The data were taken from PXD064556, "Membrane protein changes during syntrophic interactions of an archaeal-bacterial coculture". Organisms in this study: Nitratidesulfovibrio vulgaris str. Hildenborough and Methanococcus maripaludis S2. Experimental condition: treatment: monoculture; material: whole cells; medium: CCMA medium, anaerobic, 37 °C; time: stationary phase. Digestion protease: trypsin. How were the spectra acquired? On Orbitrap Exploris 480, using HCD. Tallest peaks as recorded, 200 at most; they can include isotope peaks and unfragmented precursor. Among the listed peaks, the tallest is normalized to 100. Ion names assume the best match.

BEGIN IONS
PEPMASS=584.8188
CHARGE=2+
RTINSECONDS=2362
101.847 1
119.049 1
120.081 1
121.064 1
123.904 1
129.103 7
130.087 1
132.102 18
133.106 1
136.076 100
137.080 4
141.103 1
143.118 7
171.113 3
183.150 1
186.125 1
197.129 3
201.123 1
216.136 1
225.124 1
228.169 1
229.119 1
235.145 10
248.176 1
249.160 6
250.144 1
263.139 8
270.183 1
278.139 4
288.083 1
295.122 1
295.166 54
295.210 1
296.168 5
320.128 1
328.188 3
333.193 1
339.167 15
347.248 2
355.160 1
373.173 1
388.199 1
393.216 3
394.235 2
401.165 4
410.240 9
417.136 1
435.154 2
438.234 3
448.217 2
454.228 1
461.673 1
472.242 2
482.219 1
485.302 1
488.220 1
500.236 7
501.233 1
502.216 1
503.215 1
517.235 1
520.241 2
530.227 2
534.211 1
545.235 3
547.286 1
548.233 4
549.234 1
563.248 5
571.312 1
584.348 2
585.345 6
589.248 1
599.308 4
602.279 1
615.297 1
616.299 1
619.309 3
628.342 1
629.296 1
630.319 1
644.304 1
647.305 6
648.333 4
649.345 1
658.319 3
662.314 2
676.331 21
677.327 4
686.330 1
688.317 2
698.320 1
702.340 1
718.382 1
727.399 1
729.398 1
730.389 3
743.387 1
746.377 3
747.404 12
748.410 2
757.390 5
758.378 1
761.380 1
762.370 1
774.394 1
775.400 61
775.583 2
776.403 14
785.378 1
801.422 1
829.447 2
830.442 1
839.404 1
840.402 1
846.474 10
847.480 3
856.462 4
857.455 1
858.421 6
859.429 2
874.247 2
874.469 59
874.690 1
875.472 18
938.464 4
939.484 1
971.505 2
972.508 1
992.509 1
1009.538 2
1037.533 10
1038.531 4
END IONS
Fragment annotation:
immonium F	120.081
y1	132.102
y1 M+1	133.106
immonium Y	136.076
immonium Y M+1	137.080
DL-CO internal	201.123
DL internal	229.119
VY-CO internal	235.145
a2	248.176
VY internal	263.139
GDD internal	288.083
y2	295.166
y2 M+1	296.168
FGD internal	320.128
DLV internal	328.188
b3	333.193
b7++	388.199
y3	394.235
GDDL internal	401.165
FGDD internal	435.154
b4	448.217
b5-H2O	545.235
b5	563.248
a6	648.333
b6-H2O	658.319
b6	676.331
a7	747.404
a7 M+1	748.410
b7-H2O	757.390
b7-NH3	758.378
b7	775.400
b7 M+1	776.403
a8	846.474
a8 M+1	847.480
b8-H2O	856.462
b8	874.469
b8 M+1	875.472
a9	1009.538
b9	1037.533
b9 M+1	1038.531
Putative peptide: KFGDDLVVYI [very strong]
Mods: none
Formula: C56H85N11O16
Mass error: +4.7 ppm
Explained intensity: 71%
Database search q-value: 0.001
Source protein: Probable transcription termination protein NusA (nusA, Q6LXI5)
Protein positions: 94-103
Species: Methanococcus maripaludis
Residues whose order the peaks leave open: K1-G3